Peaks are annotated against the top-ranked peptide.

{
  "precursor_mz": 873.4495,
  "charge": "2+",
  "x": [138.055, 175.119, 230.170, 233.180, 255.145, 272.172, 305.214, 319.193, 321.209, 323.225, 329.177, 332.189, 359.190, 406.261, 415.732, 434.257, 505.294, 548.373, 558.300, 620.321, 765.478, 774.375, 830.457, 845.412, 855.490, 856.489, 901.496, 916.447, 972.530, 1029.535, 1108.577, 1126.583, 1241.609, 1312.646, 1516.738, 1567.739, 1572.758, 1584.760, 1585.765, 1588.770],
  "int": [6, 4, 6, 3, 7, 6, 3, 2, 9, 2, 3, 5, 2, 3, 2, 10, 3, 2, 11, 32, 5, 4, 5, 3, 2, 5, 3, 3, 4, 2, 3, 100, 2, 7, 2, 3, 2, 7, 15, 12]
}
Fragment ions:
y1: 175.12
y2-NH3: 255.15
y2: 272.17
whole tag: 305.21
a1: 406.26
b1: 434.26
b2: 505.29
y5: 558.30
b3: 620.32
y7: 774.38
b5: 830.46
y8: 845.41
b6: 901.50
y9: 916.45
b7: 972.53
y10: 1029.54
y11-H2O: 1108.58
y11: 1126.58
y12: 1241.61
y13: 1312.65
Potential peptides: {"(+304.21)-EADPLAASEASQPR": 0.90}
Modifications: a TMTpro tag on the N-terminus; Chemical formula: C67[13C]7H121N19[15N]2O27; Theoretical neutral mass: 1744.8916 Da; Precursor error: -4.1 ppm; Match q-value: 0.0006; Protein's organism: Mus musculus; Precursor neutral mass: 1744.884 Da

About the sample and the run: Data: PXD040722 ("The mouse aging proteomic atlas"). The sample material stems from Mus musculus. Digestion enzyme: trypsin. Analysis was carried out on Orbitrap Fusion Lumos.